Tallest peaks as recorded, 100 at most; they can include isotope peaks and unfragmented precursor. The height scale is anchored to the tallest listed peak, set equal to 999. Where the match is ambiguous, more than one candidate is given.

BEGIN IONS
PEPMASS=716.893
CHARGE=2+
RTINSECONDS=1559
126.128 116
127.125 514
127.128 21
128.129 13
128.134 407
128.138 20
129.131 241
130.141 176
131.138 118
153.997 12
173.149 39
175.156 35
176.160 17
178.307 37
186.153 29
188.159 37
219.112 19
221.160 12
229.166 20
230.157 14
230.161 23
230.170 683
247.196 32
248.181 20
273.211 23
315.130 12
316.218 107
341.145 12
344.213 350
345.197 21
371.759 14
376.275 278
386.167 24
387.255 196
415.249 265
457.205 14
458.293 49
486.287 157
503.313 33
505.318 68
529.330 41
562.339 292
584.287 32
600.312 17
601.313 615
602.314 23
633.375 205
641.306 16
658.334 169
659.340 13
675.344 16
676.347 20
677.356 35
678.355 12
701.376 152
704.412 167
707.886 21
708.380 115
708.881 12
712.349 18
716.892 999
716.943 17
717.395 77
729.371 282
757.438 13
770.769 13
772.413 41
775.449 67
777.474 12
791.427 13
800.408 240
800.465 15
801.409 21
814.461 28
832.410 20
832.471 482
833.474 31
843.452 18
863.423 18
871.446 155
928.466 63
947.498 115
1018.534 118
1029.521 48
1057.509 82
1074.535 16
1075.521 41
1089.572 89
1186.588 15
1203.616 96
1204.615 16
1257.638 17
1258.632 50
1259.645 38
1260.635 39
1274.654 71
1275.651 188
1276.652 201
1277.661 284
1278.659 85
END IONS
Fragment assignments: 126.128 [reporter], 127.125 [reporter], 127.128 [reporter], 128.129 [reporter], 128.134 [reporter], 128.138 [reporter], 129.131 [reporter], 130.141 [reporter], 131.138 [reporter], 230.170 [whole tag], 315.130 [internal-AADG], 316.218 [a_1], 344.213 [b_1], 376.275 [y_1], 387.255 [a_2], 415.249 [b_2], 458.293 [a_3], 486.287 [b_3], 505.318 [y_2], 562.339 [y_3], 584.287 [b_4-NH3], 601.313 [b_4], 602.314 [b_4 isotope], 633.375 [y_4], 641.306 [b_5-NH3], 658.334 [b_5], 659.340 [b_5 isotope], 701.376 [a_6], 704.412 [y_5], 707.886 [precursor-H2O++], 708.380 [precursor-NH3++], 708.881 [precursor-NH3++ isotope], 712.349 [b_6-NH3], 716.892 [precursor++], 717.395 [precursor++ isotope], 729.371 [b_6], 757.438 [y_6-H2O], 772.413 [a_7], 775.449 [y_6], 800.408 [b_7], 801.409 [b_7 isotope], 814.461 [y_7-H2O], 832.471 [y_7], 833.474 [y_7 isotope], 843.452 [a_8], 871.446 [b_8], 928.466 [b_9], 947.498 [y_8], 1018.534 [y_9], 1029.521 [a_10], 1057.509 [b_10], 1089.572 [y_10]
Suggested sequence: (+229.16)-NAADGAAAGEK(+229.16)
Conf.: 99%
Elemental formula: C54[13C]8H103N15[15N]2O21; Calculated monoisotopic mass: 1431.7724 Da; Matched intensity: 82%; Backbone bonds with an ion: 10 of 10; Organism: Mus musculus; Observed mass: 1431.771 Da; Residues whose order the peaks leave open: none

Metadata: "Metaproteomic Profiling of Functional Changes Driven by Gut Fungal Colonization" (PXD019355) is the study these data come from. The sample under study is from Mus musculus. The sample: material: jejunal tissue. The protein sample was treated with trypsin for digestion. MS2 spectra: HCD, acquired on Orbitrap Fusion Lumos.